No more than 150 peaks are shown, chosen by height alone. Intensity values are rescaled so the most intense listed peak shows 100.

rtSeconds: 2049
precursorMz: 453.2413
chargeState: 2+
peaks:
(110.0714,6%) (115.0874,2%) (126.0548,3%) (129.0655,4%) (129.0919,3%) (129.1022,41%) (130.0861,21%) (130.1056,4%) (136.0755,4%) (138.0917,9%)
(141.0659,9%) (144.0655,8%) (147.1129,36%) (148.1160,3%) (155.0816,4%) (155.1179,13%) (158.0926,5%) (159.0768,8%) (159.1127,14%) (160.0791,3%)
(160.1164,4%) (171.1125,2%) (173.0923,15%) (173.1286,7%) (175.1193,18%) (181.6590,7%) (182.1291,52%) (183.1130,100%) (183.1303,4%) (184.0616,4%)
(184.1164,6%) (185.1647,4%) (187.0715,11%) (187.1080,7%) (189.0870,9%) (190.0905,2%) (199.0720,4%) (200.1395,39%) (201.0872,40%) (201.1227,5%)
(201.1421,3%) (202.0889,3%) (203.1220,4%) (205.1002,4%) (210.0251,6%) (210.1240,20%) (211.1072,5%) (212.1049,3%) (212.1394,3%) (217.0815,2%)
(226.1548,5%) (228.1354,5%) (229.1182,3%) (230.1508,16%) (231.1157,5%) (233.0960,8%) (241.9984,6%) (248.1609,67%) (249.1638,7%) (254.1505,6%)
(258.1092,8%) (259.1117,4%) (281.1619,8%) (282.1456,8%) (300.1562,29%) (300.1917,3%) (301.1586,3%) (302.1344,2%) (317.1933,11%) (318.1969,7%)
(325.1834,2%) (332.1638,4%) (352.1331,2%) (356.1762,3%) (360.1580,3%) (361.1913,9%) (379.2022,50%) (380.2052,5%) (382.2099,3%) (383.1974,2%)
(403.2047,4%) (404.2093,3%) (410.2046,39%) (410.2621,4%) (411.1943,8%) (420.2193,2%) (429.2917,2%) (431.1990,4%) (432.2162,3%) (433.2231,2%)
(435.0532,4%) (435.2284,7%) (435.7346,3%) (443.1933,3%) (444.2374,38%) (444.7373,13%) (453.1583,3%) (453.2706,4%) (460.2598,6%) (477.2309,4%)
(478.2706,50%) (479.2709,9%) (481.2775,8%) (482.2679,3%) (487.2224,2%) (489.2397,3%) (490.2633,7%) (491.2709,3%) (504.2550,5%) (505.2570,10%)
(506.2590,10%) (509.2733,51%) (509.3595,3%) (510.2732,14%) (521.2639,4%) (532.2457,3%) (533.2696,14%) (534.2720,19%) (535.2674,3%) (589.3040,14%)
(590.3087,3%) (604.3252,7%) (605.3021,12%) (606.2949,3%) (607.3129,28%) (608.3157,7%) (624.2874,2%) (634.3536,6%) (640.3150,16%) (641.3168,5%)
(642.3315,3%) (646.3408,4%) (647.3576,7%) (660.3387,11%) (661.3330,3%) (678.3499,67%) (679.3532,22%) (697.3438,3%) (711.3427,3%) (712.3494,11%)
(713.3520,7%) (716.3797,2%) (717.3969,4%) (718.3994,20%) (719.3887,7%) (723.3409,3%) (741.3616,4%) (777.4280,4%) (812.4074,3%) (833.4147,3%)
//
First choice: QVAEVMTK
Confidence: confident
Modifications: none; Molecular formula: C38H68N10O13S; Calculated mass: 904.4688 Da; Precursor error: -0.8 ppm; Share of listed intensity explained: 56%; Cleavages seen: 6 of 7; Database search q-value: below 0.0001; Protein match: Inosine-5'-monophosphate dehydrogenase (guaB, P9WKI7); Position in protein: 184-191; Order not fixed by the main ion series: Q1-V2
Peak labels:
y1-H2O: 129.1022
y1-NH3: 130.0861
y1-H2O isotope: 130.1056
y1: 147.1129
y1 isotope: 148.1160
int VA: 171.1125
int AE-CO: 173.0923
a2: 200.1395
int AE: 201.0872
int EV-CO: 201.1227
a2 isotope: 201.1421
int AE isotope: 202.0889
int VM-CO: 203.1220
int MT-CO: 205.1002
b2-H2O: 210.1240
b2-NH3: 211.1072
b2: 228.1354
int EV: 229.1182
y2-H2O: 230.1508
int VM: 231.1157
int MT: 233.0960
y2: 248.1609
y2 isotope: 249.1638
b3-H2O: 281.1619
b3-NH3: 282.1456
int VAE: 300.1562
int VAE isotope: 301.1586
int VMT: 332.1638
int EVM: 360.1580
y3-H2O: 361.1913
y3: 379.2022
y3 isotope: 380.2052
b4-H2O: 410.2046
int AEVM: 431.1990
prec-H2O++: 444.2374
prec-H2O++ isotope: 444.7373
y4-H2O: 460.2598
y4: 478.2706
y4 isotope: 479.2709
b5-H2O: 509.2733
b5-H2O isotope: 510.2732
y5-H2O: 589.3040
y5-H2O isotope: 590.3087
y5: 607.3129
y5 isotope: 608.3157
b6-H2O: 640.3150
b6-H2O isotope: 641.3168
y6-H2O: 660.3387
y6: 678.3499
y6 isotope: 679.3532
b7-H2O: 741.3616

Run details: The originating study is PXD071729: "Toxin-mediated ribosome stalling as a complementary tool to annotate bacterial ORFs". The sample was taken from Mycobacterium tuberculosis H37Rv. Enzyme: trypsin. Measurements were performed with Orbitrap Eclipse as the instrument.